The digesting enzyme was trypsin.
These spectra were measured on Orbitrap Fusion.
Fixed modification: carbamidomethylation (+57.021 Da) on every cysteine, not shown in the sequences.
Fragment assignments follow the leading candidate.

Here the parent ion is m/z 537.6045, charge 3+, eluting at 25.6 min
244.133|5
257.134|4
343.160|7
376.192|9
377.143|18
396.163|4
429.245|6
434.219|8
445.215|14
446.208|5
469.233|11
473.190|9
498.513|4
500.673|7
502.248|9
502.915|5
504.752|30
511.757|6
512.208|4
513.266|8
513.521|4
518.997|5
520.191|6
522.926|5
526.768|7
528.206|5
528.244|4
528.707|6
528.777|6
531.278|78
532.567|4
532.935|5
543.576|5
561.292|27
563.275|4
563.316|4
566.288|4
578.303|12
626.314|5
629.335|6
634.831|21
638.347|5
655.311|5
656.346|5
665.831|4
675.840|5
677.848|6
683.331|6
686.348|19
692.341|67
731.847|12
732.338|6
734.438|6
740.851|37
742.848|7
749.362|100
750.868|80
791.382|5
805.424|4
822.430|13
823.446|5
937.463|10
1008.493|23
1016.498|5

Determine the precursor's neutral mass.
1609.792 Da; that is (m/z − 1.00728) times 3.

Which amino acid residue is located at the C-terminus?
Lysine [K].

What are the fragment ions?
y4 at 434.219, y5 +P at 531.278, y7 +KY at 822.430, y8 +D at 937.463, y8^2 at 469.233, y9 +A at 1008.493, y9^2 at 504.752, y10^2 +I at 561.292, y11^2 +F at 634.831, y12^2 +D at 692.341, y13^2 +N at 749.362, b3 +LND at 343.160, y5-H2O at 513.266, y5-H2O^2 at 257.134, y11-NH3^2 at 626.314, y12-H2O^2 at 683.331, y13-NH3^2 at 740.851, b6-H2O at 656.346, NDF internal at 377.143

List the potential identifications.
- LNDFIADKYPGTEK (99%)